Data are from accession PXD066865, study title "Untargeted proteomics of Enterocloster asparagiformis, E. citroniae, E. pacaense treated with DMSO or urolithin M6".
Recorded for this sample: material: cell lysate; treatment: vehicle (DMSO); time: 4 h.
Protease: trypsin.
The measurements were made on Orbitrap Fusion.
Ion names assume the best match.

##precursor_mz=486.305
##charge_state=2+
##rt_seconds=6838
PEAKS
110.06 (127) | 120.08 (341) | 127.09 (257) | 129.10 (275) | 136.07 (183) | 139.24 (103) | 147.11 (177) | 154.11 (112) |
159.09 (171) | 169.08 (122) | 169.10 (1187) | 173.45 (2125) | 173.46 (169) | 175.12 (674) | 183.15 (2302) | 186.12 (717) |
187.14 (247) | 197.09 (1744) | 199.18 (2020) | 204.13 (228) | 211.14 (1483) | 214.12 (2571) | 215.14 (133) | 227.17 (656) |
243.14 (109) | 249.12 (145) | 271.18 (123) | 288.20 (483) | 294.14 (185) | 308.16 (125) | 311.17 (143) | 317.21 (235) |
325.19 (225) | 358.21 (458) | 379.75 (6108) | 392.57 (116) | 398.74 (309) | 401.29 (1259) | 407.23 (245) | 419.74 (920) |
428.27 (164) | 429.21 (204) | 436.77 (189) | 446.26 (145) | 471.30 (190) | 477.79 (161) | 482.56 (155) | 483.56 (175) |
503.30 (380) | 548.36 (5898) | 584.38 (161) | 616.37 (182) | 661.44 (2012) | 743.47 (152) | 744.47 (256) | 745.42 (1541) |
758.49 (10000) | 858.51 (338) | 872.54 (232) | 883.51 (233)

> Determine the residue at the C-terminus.
Arginine (R)

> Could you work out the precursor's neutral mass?
Result 970.595 Da; calc: (m/z − 1.00728) × 2.

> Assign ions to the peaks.
F immonium 120.08, y1 175.12, int. PL-28 183.15, a2 186.12, b2-17 197.09, int. IL-28 199.18, int. PL 211.14, b2 214.12, int. IL 227.17, y2-17 271.18, y2 288.20, b3-17 294.14, int. NPL 325.19, int. PLF 358.21, y6^2 379.75, y3 401.29, b4-17 407.23, y7^2 436.77, int. PLFI 471.30, p-17^2 477.79, y4 548.36, int. PLFIL 584.38, y5 661.44, y6 758.49, y7 872.54

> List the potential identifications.
  VNPLFILR (confidence 99%)

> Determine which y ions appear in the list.
y1, y2, y3, y4, y5, y6 and y7.

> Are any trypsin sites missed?
No missed cleavages.

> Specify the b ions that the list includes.
b2.